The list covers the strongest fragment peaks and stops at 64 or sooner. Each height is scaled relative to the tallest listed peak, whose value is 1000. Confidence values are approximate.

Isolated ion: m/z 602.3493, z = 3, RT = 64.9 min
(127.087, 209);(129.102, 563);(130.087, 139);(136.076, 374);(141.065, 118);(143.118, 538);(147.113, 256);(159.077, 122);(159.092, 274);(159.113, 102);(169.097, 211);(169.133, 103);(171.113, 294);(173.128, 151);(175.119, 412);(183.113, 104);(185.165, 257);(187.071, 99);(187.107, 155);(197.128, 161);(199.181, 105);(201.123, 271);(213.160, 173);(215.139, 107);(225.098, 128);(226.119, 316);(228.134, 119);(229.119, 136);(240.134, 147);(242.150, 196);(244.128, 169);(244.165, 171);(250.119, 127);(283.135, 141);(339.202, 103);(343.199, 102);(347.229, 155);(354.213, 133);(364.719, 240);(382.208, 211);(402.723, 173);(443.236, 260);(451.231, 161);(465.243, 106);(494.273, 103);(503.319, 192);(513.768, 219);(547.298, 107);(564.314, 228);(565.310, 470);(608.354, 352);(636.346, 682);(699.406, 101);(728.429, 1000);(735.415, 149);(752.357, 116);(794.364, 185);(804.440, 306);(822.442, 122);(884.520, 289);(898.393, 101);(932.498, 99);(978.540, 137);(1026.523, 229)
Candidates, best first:
  HSVLGAAVSVGVPQGVSLK (0.99)
Formula: C80H137N23O24; Calculated mass: 1804.0207 Da; Mass error: +3.0 ppm; Share of listed intensity explained: 48%; Bond coverage: 12 of 18; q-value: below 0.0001; Source protein: DnaJ homolog subfamily C member 11 (DNAJC11, Q9NVH1); Position in protein: 346-364; Neutral mass: 1804.026 Da
Peak identities: y1-H2O at 129.102 | y1-NH3 at 130.087 | y1 at 147.113 | y4-NH3++ at 215.139 | b2 at 225.098 | int SVG-H2O at 226.119 | int LGA at 242.150 | int SVG at 244.128 | int VSVG at 343.199 | y3 at 347.229 | y7++ at 364.719 | int GVPQ at 382.208 | b9-H2O++ at 402.723 | b5 at 494.273 | y5 at 503.319 | b6-H2O at 547.298 | b6 at 565.310 | a7 at 608.354 | b7 at 636.346 | y7 at 728.429 | b8 at 735.415 | b9-H2O at 804.440 | b9 at 822.442 | y9 at 884.520 | b11 at 978.540

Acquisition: Origin (species): Homo sapiens. Digest: trypsin. Mass spectrometer Q Exactive, fragmentation HCD.